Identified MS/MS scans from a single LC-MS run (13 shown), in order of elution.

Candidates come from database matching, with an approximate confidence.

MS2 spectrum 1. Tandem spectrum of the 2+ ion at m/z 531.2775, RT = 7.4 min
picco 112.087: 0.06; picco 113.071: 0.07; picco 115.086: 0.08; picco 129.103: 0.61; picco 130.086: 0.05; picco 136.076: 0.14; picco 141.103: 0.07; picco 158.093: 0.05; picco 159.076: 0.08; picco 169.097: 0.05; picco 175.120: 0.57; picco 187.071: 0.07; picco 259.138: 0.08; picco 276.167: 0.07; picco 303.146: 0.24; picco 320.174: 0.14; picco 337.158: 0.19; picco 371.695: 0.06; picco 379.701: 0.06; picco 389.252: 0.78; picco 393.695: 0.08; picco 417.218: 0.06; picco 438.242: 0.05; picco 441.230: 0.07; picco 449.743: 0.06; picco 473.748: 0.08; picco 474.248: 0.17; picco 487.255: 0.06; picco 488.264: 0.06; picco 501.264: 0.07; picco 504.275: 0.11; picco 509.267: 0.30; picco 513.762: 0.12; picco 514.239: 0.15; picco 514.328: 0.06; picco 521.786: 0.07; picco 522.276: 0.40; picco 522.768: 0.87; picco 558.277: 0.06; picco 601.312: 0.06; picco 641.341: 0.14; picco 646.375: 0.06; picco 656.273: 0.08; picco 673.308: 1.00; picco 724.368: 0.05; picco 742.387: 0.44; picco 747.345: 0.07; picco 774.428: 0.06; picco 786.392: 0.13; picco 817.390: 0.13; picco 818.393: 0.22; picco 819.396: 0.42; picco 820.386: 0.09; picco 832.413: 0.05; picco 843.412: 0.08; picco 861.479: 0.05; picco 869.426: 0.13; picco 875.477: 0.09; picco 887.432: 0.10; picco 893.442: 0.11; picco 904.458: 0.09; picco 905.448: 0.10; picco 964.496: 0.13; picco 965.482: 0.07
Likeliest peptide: YRTHDITR (0.90)
Intensity explained: 59%
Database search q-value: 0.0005
Measured neutral mass: 1060.540 Da
Annotation:
- immonium R-17, 112.087
- immonium Y, 136.076
- y1-17, 158.093
- y1, 175.120
- y2-17, 259.138
- y2, 276.167
- b2-17, 303.146
- b2, 320.174
- b5^2, 337.158
- y6^2, 371.695
- y3, 389.252
- b6^2, 393.695
- y7-17^2, 441.230
- y7^2, 449.743
- y4-17, 487.255
- y4, 504.275
- precursor-18^2, 522.276
- precursor-17^2, 522.768
- b4, 558.277
- y5, 641.341
- b5-17, 656.273
- b5, 673.308
- y6-18, 724.368
- y6, 742.387
- b6, 786.392
- b7-18, 869.426
- b7, 887.432

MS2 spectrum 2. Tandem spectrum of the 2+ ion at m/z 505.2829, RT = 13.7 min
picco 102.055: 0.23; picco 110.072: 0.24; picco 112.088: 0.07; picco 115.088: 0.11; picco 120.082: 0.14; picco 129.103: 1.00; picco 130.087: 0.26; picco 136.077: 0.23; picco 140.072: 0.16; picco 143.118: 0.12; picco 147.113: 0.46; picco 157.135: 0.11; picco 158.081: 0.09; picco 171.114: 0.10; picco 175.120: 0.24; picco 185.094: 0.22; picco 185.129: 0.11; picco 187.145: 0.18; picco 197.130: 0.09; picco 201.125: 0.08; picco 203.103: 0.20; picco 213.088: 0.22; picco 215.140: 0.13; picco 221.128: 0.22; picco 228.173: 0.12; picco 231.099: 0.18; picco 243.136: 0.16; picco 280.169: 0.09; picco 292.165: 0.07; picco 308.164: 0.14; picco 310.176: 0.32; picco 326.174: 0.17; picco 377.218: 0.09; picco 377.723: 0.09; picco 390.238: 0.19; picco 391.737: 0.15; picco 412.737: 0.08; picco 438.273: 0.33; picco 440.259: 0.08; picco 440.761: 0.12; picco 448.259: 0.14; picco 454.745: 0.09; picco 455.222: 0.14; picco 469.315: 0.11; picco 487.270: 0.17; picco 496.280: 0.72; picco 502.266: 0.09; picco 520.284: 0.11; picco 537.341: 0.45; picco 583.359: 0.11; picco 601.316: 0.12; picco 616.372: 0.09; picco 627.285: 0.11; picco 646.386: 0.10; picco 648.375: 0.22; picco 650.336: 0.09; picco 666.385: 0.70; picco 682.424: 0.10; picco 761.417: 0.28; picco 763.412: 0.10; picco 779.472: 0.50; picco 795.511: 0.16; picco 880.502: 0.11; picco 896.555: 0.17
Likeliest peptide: ETLEVKYK (0.99)
Intensity explained: 60%
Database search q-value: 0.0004
Measured neutral mass: 1008.551 Da
Annotation:
- a1, 102.055
- y1-18, 129.103
- y1-17, 130.087
- immonium Y, 136.077
- y1, 147.113
- int(TL-28), 187.145
- int(TL-18), 197.130
- a2, 203.103
- b2-18, 213.088
- int(TL), 215.140
- int(VK), 228.173
- b2, 231.099
- int(LE), 243.136
- y2-18, 292.165
- y2, 310.176
- b3-18, 326.174
- y6^2, 390.238
- y3, 438.273
- y7^2, 440.761
- b4-18, 455.222
- precursor-18^2, 496.280
- y4, 537.341
- y5-18, 648.375
- y5, 666.385
- y6, 779.472

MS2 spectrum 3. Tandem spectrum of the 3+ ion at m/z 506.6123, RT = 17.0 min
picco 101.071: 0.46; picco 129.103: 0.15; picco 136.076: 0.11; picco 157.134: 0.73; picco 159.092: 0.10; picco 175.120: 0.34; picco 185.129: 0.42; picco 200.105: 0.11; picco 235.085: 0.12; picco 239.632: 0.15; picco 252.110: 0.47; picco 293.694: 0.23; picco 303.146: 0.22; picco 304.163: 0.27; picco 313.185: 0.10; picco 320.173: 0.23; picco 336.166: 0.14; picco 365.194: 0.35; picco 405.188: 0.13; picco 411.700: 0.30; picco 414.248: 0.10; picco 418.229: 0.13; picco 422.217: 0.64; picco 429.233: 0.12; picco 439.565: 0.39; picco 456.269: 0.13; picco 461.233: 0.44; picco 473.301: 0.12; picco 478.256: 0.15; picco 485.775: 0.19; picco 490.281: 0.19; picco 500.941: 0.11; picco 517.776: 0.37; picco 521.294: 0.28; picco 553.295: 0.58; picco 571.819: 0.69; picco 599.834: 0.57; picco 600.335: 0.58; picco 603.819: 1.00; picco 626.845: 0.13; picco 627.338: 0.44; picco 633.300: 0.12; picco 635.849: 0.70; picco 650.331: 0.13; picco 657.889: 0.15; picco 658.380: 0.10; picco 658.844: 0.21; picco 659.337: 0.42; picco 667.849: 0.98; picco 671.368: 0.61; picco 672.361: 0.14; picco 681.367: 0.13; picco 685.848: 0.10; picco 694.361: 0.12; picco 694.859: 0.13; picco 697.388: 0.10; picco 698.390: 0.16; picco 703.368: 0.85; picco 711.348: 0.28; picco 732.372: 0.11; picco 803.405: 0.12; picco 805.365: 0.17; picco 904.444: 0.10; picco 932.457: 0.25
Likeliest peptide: YRPESVAEIAARR (0.99)
Intensity explained: 19%
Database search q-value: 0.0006
Measured neutral mass: 1516.815 Da
Annotation:
- immonium Y, 136.076
- y1, 175.120
- y5^2, 293.694
- b2-17, 303.146
- b2, 320.173
- y4-17, 456.269
- y4, 473.301
- precursor-17^3, 500.941
- y11^2, 599.834
- y11^2 M+1, 600.335
- b5, 633.300
- b12^2, 672.361
- y6-17, 698.390
- b6, 732.372
- b7, 803.405
- b8, 932.457

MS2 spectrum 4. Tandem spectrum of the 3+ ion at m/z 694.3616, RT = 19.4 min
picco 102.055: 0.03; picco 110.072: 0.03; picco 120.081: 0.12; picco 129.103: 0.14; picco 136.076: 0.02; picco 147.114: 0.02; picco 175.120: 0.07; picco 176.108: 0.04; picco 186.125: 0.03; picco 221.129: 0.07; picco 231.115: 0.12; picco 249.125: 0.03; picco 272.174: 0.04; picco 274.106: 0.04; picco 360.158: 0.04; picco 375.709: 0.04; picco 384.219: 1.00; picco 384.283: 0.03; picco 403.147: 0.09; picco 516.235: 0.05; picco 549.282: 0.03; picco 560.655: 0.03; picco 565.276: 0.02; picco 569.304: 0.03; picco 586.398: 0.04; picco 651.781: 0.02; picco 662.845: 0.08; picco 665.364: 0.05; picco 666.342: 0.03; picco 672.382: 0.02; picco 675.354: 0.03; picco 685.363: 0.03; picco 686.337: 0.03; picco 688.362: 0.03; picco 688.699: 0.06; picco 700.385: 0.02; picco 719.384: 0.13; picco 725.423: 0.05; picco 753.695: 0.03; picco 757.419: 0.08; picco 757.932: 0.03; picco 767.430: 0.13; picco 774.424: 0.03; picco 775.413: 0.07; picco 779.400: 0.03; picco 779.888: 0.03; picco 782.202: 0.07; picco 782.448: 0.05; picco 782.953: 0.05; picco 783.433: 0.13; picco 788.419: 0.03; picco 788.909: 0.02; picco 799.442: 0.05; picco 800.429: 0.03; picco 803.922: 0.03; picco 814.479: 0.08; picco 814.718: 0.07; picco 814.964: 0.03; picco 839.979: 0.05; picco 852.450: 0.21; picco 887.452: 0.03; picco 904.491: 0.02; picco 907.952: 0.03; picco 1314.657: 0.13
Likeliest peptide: SGEEIKINVGSADPANAPRR (0.90)
Intensity explained: 21%
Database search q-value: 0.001
Measured neutral mass: 2080.063 Da
Annotation:
- immonium E, 102.055
- y1, 175.120
- b3, 274.106
- b4, 403.147
- b5, 516.235
- b11-17^2, 549.282
- y13^2, 662.845
- precursor-18^3, 688.362
- precursor-17^3, 688.699
- y14^2, 719.384
- b7, 757.419
- y15-18^2, 774.424
- y15^2, 783.433
- y16^2, 839.979
- y17^2, 904.491

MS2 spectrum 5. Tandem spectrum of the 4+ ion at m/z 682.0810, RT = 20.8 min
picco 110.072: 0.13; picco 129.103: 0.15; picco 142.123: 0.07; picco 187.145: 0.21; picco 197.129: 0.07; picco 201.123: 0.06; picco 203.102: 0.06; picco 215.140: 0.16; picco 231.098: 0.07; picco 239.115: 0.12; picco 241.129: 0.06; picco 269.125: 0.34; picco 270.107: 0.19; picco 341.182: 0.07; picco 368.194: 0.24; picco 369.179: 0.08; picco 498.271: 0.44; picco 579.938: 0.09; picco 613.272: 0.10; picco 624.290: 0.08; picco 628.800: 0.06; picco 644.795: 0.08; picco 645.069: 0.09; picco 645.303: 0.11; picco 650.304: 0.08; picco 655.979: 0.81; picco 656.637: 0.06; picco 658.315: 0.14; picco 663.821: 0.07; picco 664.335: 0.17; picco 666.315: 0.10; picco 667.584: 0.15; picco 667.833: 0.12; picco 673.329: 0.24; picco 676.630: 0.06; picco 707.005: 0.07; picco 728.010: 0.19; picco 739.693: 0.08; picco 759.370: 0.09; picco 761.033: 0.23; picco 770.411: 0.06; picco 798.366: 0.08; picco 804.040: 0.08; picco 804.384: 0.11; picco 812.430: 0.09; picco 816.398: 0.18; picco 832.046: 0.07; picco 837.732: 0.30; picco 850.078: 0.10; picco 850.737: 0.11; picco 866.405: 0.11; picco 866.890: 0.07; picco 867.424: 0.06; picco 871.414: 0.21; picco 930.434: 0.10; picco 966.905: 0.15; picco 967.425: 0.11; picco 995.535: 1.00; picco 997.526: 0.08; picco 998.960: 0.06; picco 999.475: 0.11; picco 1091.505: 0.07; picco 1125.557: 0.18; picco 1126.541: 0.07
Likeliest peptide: ITTEVGQHQM(+15.99)WAAHYYTYTRPR (0.90)
Intensity explained: 24%
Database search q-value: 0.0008
Measured neutral mass: 2724.295 Da
Annotation:
- immonium H, 110.072
- a2, 187.145
- b2-18, 197.129
- b2, 215.140
- y9^2, 628.800
- y10^2, 664.335
- y15^3, 666.315
- y17^3, 728.010
- y18^3, 761.033
- y19^3, 804.040
- y20^3, 837.732
- y13^2, 866.405
- y21^3, 871.414
- y14^2, 930.434
- y15^2, 998.960
- y17^2, 1091.505

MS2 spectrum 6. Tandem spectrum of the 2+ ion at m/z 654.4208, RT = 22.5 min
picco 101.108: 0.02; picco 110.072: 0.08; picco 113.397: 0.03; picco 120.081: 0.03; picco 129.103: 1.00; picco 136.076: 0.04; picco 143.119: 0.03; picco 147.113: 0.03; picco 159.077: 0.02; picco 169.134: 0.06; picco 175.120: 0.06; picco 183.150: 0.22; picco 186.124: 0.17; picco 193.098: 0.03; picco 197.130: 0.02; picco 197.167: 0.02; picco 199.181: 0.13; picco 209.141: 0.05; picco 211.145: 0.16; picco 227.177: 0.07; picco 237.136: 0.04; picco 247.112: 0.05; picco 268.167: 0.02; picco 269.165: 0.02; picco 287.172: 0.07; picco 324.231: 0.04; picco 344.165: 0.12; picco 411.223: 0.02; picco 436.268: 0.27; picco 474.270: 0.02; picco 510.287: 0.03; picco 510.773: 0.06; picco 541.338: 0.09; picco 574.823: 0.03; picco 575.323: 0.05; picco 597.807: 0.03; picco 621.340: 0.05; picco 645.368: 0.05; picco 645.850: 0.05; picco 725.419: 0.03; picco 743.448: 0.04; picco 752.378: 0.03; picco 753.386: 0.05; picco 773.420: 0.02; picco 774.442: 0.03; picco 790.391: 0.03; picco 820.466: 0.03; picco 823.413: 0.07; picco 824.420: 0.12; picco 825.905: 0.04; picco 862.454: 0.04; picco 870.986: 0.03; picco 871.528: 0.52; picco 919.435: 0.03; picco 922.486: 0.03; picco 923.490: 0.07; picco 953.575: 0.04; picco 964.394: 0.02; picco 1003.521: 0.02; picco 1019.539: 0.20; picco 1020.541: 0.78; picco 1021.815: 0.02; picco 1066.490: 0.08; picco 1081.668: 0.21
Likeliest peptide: ILPIPAIEVSKK (0.90)
Intensity explained: 40%
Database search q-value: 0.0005
Measured neutral mass: 1306.827 Da
Annotation:
- immonium K, 101.108
- y1-18, 129.103
- y1, 147.113
- a2, 199.181
- b2, 227.177
- b3, 324.231
- int(PAIE), 411.223
- y8^2, 436.268
- y10^2, 541.338
- y8, 871.528
- y10, 1081.668

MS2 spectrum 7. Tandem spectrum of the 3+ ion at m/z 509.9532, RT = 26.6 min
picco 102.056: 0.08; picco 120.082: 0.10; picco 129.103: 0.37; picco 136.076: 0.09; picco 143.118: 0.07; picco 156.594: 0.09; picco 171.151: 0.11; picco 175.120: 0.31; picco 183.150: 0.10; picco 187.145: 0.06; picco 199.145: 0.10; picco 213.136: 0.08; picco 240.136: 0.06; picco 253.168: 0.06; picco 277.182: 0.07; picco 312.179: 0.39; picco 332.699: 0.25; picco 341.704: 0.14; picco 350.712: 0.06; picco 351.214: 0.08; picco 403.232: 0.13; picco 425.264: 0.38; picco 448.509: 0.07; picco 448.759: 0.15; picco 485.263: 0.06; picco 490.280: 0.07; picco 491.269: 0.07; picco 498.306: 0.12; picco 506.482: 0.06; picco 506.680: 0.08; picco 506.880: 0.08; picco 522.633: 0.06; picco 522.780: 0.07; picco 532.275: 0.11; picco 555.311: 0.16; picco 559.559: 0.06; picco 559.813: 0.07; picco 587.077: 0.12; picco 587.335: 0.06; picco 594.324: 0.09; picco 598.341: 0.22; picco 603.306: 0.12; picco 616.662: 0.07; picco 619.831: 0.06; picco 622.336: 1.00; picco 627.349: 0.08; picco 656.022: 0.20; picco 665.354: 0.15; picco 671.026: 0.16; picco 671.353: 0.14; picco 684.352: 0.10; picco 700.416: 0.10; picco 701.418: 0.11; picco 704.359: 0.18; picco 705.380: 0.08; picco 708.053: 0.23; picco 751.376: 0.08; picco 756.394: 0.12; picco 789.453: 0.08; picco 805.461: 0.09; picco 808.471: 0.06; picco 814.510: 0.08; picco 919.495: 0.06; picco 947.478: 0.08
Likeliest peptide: VVVSVPSGVTAVEER (0.90)
Intensity explained: 15%
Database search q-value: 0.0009
Measured neutral mass: 1526.838 Da
Annotation:
- immonium E, 102.056
- a2, 171.151
- y1, 175.120
- b2, 199.145
- y4, 532.275
- y5, 603.306
- y13^2, 665.354
- y6, 704.359
- y9, 947.478

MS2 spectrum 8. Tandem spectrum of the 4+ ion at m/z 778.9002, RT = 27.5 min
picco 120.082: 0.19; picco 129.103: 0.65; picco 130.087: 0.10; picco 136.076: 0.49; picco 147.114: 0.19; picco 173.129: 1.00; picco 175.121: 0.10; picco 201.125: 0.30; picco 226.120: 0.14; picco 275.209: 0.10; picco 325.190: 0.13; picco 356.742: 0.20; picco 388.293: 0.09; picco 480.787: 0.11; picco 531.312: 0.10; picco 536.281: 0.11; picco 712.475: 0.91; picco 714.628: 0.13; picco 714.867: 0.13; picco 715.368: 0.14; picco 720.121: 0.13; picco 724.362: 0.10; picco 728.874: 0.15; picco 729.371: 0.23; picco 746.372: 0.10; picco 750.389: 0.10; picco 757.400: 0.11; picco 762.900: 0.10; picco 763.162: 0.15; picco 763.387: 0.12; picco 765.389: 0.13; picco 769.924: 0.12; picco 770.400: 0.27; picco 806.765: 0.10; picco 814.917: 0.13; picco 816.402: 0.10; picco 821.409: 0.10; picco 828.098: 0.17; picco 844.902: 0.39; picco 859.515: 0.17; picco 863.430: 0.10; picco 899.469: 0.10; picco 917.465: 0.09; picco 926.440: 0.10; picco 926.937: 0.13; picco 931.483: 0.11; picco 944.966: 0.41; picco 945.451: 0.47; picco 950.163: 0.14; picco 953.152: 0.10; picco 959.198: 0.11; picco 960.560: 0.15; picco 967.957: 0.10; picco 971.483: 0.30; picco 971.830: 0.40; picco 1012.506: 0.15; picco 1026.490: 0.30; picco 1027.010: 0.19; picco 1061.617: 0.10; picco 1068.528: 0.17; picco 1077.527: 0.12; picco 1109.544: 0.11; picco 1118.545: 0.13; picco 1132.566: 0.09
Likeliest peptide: SLGPFEPHRLHLDEMEYTTM(+15.99)PQVLKK (0.90)
Intensity explained: 56%
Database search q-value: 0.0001
Measured neutral mass: 3111.572 Da
Annotation:
- immonium F, 120.082
- y1-18, 129.103
- y1-17, 130.087
- immonium Y, 136.076
- y1, 147.114
- a2, 173.129
- b2, 201.125
- int(PQ), 226.120
- y2, 275.209
- int(PQV), 325.190
- y6^2, 356.742
- y3, 388.293
- y8^2, 480.787
- y9^2, 531.312
- y6, 712.475
- y24^4, 728.874
- b13^2, 750.389
- precursor-64^4, 762.900
- b14^2, 814.917
- y20^3, 828.098
- y7, 859.515
- b16^2, 944.966
- y8, 960.560
- y24^3, 971.483
- b17^2, 1026.490
- y9, 1061.617
- b19-18^2, 1118.545

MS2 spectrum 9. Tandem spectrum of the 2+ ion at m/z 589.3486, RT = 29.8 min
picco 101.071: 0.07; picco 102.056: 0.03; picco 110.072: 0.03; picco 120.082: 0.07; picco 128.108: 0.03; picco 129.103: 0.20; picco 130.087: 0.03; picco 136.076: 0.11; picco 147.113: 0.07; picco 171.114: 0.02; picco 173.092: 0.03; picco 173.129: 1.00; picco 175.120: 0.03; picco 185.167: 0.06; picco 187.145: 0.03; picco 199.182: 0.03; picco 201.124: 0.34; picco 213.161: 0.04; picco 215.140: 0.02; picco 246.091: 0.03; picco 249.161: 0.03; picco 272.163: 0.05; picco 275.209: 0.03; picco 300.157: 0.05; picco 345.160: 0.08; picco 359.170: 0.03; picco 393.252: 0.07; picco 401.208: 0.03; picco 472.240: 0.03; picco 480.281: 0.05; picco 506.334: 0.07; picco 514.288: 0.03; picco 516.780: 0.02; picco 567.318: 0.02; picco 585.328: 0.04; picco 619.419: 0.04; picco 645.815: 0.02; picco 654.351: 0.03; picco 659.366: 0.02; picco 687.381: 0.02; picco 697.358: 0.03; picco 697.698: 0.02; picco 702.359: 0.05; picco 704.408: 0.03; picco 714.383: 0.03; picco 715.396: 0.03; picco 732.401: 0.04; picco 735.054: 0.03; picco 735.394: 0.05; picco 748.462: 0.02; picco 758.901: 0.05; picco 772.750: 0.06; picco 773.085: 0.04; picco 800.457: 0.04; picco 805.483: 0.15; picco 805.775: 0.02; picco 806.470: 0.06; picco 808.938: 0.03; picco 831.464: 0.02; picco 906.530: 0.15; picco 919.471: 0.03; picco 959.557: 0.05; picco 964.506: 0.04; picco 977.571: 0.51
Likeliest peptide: TVATGEILFVK (0.99)
Intensity explained: 66%
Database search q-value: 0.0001
Measured neutral mass: 1176.683 Da
Annotation:
- immonium E, 102.056
- immonium F, 120.082
- y1-18, 129.103
- y1-17, 130.087
- y1, 147.113
- int(VA), 171.114
- int(AT), 173.092
- a2, 173.129
- b2, 201.124
- b3, 272.163
- int(GEI), 300.157
- y3, 393.252
- y9-18^2, 480.281
- y4, 506.334
- y5, 619.419
- b7-18, 654.351
- y6, 748.462
- y7, 805.483
- y8, 906.530
- y9-18, 959.557
- y9, 977.571

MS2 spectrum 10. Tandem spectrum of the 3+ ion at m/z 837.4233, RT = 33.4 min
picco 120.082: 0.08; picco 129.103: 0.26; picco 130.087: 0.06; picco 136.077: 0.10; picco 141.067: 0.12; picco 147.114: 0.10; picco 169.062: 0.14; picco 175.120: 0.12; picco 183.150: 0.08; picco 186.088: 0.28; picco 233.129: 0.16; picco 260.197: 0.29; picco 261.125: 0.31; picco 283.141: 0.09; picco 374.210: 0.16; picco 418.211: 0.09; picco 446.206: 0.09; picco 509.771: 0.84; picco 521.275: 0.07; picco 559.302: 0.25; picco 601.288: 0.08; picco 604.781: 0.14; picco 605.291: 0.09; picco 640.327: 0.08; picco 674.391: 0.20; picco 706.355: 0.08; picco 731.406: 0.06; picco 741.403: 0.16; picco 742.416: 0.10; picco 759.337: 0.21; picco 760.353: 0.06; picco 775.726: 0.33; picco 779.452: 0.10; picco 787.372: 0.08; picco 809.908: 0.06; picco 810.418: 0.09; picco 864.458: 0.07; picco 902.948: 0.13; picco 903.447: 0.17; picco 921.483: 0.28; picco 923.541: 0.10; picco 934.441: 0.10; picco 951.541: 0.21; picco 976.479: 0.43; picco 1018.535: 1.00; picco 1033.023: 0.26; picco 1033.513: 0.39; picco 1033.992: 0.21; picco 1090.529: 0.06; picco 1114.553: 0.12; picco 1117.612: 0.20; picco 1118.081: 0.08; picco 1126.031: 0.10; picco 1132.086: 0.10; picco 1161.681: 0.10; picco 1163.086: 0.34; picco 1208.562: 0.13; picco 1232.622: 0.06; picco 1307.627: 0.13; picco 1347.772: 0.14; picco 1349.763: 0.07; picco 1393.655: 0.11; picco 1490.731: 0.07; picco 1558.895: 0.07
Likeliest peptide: ANPYIFWKEEDVPGGFERDIK (0.99)
Intensity explained: 66%
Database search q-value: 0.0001
Measured neutral mass: 2509.248 Da
Annotation:
- immonium F, 120.082
- y1-18, 129.103
- y1-17, 130.087
- immonium Y, 136.077
- y1, 147.114
- b2-17, 169.062
- b2, 186.088
- int(PY-28), 233.129
- y2, 260.197
- int(PY), 261.125
- b3, 283.141
- int(PYI), 374.210
- a4, 418.211
- b4, 446.206
- y9^2, 509.771
- int(PYIF), 521.275
- y10^2, 559.302
- b6, 706.355
- y19^3, 775.726
- y14^2, 809.908
- y7, 864.458
- y15^2, 902.948
- y15^2 M+1, 903.447
- y8, 921.483
- y16^2, 976.479
- y9, 1018.535
- y17^2, 1033.023
- y18^2, 1114.553
- y10, 1117.612
- b19^2, 1126.031
- y19^2, 1163.086
- y11, 1232.622
- b11, 1393.655
- y13, 1490.731

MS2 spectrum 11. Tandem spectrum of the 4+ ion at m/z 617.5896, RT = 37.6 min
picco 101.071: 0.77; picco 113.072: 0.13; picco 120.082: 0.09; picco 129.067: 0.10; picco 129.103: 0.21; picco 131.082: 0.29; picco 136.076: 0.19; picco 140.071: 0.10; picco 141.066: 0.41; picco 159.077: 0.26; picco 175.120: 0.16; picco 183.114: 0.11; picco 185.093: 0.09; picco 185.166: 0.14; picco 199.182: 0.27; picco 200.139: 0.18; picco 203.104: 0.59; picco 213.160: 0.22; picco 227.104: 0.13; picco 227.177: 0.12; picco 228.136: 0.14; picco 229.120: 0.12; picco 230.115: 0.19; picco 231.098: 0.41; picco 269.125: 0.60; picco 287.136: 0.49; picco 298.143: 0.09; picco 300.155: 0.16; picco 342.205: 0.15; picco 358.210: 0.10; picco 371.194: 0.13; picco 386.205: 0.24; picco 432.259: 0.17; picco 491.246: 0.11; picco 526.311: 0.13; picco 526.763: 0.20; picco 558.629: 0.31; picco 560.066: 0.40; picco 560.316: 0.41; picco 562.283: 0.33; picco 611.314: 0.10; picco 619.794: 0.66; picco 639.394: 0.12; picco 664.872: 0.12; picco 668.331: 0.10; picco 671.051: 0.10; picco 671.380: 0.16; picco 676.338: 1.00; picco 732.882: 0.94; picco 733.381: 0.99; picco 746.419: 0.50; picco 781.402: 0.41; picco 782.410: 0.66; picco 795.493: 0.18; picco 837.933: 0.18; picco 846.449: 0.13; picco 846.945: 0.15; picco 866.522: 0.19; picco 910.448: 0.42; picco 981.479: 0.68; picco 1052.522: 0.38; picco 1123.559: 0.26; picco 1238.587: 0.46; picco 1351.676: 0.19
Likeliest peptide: TEPEAIQEKIVEYAAGVLHNKK (0.90)
Intensity explained: 25%
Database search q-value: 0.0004
Measured neutral mass: 2466.329 Da
Annotation:
- immonium Q, 101.071
- y1-18, 129.103
- immonium Y, 136.076
- a2, 203.104
- b2, 231.098
- a3, 300.155
- y4, 526.311
- y20^4, 560.066
- y20^4 M+1, 560.316
- y5, 639.394
- y12^2, 664.872
- y18^3, 671.051
- y18^3 M+1, 671.380
- y20^3, 746.419
- y7, 795.493
- y8, 866.522

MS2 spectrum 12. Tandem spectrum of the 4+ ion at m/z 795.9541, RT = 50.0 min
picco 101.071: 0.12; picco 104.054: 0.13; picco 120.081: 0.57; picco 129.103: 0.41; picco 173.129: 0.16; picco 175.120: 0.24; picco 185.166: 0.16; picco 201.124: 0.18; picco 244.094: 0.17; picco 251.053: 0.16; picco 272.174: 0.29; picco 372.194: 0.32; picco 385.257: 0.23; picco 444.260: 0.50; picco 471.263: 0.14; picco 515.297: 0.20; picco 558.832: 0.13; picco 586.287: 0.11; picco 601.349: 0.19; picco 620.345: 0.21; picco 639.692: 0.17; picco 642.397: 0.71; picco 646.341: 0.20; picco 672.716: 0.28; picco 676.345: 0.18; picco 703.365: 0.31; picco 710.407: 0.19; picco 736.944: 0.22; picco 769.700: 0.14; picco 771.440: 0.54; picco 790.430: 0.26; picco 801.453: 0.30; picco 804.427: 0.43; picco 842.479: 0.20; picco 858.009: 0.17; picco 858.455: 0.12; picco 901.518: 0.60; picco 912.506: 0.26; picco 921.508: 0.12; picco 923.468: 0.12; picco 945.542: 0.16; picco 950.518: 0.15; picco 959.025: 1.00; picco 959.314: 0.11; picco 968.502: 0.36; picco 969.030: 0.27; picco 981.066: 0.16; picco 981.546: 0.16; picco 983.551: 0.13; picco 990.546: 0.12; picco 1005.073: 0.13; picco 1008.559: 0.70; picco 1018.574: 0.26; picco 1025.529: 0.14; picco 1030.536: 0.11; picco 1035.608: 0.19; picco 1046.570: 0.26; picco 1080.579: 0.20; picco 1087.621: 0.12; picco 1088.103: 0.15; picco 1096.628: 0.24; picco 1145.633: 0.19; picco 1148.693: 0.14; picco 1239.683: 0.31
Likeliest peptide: AIQETAQKLLQNKEVELVVGFAEGSLPLR (0.90)
Intensity explained: 28%
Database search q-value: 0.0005
Measured neutral mass: 3179.787 Da
Annotation:
- immonium Q, 101.071
- immonium F, 120.081
- y1, 175.120
- y3, 385.257
- y6, 642.397
- y7, 771.440
- y8, 842.479
- b16^2, 912.506
- b17^2, 969.030
- b9, 983.551
- b18^2, 1018.574
- y10, 1046.570
- b20-18^2, 1087.621
- b20-17^2, 1088.103
- b10, 1096.628
- y11, 1145.633

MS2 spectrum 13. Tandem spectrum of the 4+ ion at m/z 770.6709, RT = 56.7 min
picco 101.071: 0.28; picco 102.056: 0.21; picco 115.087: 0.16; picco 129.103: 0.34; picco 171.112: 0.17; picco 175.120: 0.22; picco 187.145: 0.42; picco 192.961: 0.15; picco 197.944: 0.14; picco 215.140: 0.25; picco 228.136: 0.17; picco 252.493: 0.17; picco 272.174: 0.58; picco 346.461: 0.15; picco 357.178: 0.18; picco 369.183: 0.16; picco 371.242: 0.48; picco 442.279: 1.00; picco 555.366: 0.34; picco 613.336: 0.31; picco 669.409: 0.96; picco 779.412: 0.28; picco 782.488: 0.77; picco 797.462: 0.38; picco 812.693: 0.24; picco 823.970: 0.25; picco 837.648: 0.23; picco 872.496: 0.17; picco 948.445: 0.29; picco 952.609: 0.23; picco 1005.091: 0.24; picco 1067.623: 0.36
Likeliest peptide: TLAQAQALDDTLQTMGIQLDAVINIAVPR (0.90)
Intensity explained: 69%
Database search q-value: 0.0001
Measured neutral mass: 3078.654 Da
Annotation:
- immonium Q, 101.071
- int(GI), 171.112
- y1, 175.120
- a2, 187.145
- b2, 215.140
- int(IN), 228.136
- y2, 272.174
- int(QLD), 357.178
- y3, 371.242
- y4, 442.279
- y5, 555.366
- b6, 613.336
- y6, 669.409
- y7, 782.488
- b8, 797.462
- y9, 952.609
- y10, 1067.623

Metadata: The sample comes from Desulfofundulus sp. TPOSR. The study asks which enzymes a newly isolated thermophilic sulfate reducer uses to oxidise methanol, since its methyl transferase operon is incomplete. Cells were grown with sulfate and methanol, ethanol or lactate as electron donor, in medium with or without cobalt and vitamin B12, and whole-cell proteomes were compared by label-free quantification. Conditions of this sample: strain: TPOSR (DSM 110707); genome: GCF_011393055.1; material: cells; treatment: lactate (20 mM) as electron donor; time: mid-exponential phase. Digestion protease: trypsin. Instrument: Orbitrap Exploris 480; fragmentation: HCD.